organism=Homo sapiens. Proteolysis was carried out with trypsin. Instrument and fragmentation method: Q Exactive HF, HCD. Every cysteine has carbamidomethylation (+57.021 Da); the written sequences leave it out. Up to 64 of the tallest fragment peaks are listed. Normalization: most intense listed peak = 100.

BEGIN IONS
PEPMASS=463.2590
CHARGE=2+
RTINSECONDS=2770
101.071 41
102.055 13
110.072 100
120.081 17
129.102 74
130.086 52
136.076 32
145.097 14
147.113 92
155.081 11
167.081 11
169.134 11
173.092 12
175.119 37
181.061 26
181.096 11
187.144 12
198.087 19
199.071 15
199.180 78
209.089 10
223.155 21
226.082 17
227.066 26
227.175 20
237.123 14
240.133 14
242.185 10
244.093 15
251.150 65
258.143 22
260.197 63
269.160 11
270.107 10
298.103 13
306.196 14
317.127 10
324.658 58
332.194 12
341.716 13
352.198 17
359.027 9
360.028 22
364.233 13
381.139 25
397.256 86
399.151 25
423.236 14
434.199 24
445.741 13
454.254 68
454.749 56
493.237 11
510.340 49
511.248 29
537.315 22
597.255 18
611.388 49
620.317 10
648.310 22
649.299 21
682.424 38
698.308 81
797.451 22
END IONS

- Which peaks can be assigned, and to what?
  a1 = 101.071; immonium H = 110.072; y1-H2O = 129.102; y1-NH3 = 130.086; internal AT-CO = 145.097; y1 = 147.113; internal AT-H2O = 155.081; internal AT = 173.092; internal IH-CO = 223.155; b2-H2O = 226.082; b2-NH3 = 227.066; y2-H2O = 242.185; b2 = 244.093; internal IH = 251.150; y2 = 260.197; b3-NH3 = 298.103; y5 2+ = 306.196; b6-H2O 2+ = 324.658; y6 2+ = 341.716; internal TIH = 352.198; internal IHL = 364.233; y3 = 397.256; b4-NH3 = 399.151; internal ATIH = 423.236; prec-H2O 2+ = 454.254; prec-NH3 2+ = 454.749; y4 = 510.340; b5-H2O = 511.248; y5 = 611.388; b6-H2O = 648.310; b6-NH3 = 649.299; y6 = 682.424; y7 = 797.451

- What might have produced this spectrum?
  QDATIHLK
Probability: 0.99

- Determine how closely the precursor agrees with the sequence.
  Theoretical m/z 463.2587; mass error +0.6 ppm.

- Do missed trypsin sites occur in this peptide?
  Count: 0.